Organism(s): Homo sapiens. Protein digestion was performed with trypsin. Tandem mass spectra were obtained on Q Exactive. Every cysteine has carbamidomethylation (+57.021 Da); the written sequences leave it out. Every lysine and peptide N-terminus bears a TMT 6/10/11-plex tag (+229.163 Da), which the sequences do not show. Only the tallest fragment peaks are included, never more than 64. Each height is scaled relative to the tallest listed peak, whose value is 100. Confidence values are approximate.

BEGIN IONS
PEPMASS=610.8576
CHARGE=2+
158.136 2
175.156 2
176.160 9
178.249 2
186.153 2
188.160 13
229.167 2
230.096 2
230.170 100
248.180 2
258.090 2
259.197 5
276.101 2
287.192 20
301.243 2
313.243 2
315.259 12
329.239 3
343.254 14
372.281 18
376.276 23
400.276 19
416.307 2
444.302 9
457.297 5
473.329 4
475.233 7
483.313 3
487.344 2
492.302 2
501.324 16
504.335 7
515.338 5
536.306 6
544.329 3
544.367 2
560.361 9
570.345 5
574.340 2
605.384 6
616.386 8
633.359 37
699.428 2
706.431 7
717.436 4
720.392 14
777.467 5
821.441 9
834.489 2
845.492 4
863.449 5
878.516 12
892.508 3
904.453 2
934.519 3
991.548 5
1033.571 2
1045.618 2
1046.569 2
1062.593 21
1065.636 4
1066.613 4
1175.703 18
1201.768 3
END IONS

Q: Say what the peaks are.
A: 376.276 is y1, 536.306 is y2, 633.359 is y3, 720.392 is y4, 821.441 is y5, 934.519 is y6, 287.192 is b1, 400.276 is b2, 501.324 is b3, 483.313 is b3-H2O, 570.345 is b4-H2O, 259.197 is a1, 372.281 is a2, 473.329 is a3, 230.170 is whole tag

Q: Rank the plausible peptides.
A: GLTSPCK
Posterior probability: 99%
Could also be: n/a

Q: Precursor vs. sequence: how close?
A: m/z (calc) = 610.8573; error = +0.5 ppm.